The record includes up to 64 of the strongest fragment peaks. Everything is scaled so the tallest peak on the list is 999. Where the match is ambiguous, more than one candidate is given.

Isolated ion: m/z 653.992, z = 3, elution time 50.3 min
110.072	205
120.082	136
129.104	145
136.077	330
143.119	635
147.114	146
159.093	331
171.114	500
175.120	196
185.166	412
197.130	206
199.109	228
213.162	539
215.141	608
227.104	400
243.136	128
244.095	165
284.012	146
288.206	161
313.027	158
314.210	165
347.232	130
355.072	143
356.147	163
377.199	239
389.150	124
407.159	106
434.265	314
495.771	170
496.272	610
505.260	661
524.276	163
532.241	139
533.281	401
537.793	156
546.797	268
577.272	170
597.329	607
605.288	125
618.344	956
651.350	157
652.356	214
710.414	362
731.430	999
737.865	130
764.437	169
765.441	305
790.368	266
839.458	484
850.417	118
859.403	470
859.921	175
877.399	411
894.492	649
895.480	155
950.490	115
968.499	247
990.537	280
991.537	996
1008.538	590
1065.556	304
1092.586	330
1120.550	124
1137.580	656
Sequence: ELWGHGQSPEELYSSLK (99%)
Matched intensity: 31% | Bond coverage: 10 of 16 | Protein: tRNA (guanine(10)-N(2))-methyltransferase TRMT11 (TRMT11, Q7Z4G4) | Protein positions: 75-91 | Observed mass: 1958.954 Da | Residues the ladder does not order: E1-L2, W3-G4, H5-S8, S15-L16
Ions assigned:
147.114 y1
347.232 y3
434.265 y4
597.329 y5
710.414 y6
839.458 y7
968.499 y8
1065.556 y9
533.281 y9^2
737.865 y13^2
243.136 b2
129.104 y1-18
950.490 y8-18
524.276 y9-18^2
850.417 y15-18^2
605.288 b5-18
790.368 b7-18
877.399 b8-18
215.141 a2
356.147 internal PEE
110.072 imm(H)
136.077 imm(Y)
159.093 imm(W)

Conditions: Sample species: Homo sapiens. How were the ions fragmented? By HCD.